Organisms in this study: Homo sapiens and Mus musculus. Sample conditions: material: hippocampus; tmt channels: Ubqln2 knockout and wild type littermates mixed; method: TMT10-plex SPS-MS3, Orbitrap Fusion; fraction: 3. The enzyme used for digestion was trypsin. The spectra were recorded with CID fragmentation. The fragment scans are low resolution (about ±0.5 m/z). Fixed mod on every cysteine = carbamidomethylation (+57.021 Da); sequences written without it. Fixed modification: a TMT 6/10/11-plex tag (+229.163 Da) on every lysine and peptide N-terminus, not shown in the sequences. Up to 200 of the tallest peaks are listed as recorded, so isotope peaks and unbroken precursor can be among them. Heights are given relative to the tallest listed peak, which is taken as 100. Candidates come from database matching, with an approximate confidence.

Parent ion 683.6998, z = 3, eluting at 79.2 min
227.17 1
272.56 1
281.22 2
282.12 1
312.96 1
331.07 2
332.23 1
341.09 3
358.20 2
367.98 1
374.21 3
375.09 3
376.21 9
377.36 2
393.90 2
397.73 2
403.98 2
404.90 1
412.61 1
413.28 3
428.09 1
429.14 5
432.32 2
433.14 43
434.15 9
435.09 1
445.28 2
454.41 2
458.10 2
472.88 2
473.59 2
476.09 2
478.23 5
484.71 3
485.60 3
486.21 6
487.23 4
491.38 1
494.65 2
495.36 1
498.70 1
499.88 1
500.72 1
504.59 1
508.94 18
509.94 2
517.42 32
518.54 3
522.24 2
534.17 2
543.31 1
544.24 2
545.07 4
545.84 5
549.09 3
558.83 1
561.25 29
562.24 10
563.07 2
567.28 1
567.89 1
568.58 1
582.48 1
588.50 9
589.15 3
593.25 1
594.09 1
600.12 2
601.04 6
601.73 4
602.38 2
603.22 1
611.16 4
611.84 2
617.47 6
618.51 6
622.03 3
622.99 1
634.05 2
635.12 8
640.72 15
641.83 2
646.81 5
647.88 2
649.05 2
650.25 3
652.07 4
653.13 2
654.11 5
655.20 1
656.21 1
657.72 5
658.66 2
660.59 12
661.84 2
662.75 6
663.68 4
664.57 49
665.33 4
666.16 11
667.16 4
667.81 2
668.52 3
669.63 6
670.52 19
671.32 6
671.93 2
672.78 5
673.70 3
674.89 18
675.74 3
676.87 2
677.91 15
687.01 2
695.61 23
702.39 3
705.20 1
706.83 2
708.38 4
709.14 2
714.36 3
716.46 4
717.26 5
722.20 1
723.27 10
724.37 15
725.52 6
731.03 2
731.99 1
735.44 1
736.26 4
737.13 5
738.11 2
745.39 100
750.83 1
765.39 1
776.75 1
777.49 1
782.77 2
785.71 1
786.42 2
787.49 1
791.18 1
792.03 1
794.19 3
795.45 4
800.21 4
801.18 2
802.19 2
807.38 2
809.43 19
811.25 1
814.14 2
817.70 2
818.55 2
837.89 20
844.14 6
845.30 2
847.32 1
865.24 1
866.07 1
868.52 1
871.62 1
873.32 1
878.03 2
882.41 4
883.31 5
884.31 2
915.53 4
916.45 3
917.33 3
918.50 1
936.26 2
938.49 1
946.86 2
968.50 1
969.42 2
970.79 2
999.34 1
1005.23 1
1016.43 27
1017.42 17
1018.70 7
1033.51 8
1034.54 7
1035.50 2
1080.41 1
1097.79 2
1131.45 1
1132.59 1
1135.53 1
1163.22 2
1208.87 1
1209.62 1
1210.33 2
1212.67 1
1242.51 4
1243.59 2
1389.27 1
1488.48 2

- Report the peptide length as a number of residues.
  Residue count: 14.

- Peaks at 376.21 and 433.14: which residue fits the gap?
  Spacing 56.93 -> glycine (G), residue mass 57.02.

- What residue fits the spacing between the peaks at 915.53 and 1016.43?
  The separation is 100.90, consistent with threonine (T) at residue mass 101.05.

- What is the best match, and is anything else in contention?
  QQPTCATPEFVQGK, 99%

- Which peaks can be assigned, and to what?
  376.21 is y1, 433.14 is y2, 561.25 is y3, 807.38 is y5, 1033.51 is y7, 517.42 is y7++, 486.21 is b2, 915.53 is b6, 1016.43 is b7, 508.94 is b7++, 1242.51 is b9, 695.61 is b10++, 677.91 is precursor-H2O+++, 377.36 is y1 iso1, 434.15 is y2 iso1, 562.24 is y3 iso1, 916.45 is b6 iso1, 1017.42 is b7 iso1, 1243.59 is b9 iso1

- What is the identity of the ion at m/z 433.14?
  It is y2 at m/z 433.14: the last 2 residues (GK), charge 1+.